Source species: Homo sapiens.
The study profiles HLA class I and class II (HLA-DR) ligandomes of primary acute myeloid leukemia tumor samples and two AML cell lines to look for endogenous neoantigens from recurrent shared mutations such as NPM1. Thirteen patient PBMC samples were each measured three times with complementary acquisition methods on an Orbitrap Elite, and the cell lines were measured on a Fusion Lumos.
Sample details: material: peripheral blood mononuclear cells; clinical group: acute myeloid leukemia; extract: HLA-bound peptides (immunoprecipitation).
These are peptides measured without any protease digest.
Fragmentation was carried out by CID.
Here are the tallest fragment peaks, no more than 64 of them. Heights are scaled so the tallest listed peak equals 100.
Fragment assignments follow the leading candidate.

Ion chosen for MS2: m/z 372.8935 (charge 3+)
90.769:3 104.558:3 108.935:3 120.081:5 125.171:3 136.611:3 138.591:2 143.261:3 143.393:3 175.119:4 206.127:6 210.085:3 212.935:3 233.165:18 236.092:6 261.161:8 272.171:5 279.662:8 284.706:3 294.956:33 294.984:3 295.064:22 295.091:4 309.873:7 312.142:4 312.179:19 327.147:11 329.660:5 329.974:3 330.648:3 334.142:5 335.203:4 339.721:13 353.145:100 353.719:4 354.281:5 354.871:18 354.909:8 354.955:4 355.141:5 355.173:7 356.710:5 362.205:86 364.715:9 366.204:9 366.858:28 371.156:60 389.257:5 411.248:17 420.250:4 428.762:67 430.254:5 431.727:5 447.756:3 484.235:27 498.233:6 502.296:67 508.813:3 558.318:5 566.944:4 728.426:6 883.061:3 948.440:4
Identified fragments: [(175.119, "y1 +R"), (312.179, "y2 +H"), (411.248, "y3 +V"), (206.127, "y3^2"), (558.318, "y4 +F"), (279.662, "y4^2"), (728.426, "y6 +GI"), (364.715, "y6^2"), (428.762, "y7^2 +K"), (502.296, "y8^2 +F"), (335.203, "y8^3"), (261.161, "b2 +IF"), (389.257, "b3 +K"), (353.719, "b6^2 +GIF"), (420.250, "y7-NH3^2"), (233.165, "a2"), (120.081, "Imm-F")]
Possible identities:
* IFKGIFVHR (prob. 99%)
PTMs: none | Theoretical neutral mass: 1115.6604 Da | Precursor error: -1.5 ppm | Backbone bonds with an ion: 7 of 8 | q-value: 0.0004 | From protein: Cohesin subunit SA-1 (STAG1, Q8WVM7) | Position in protein: 291-299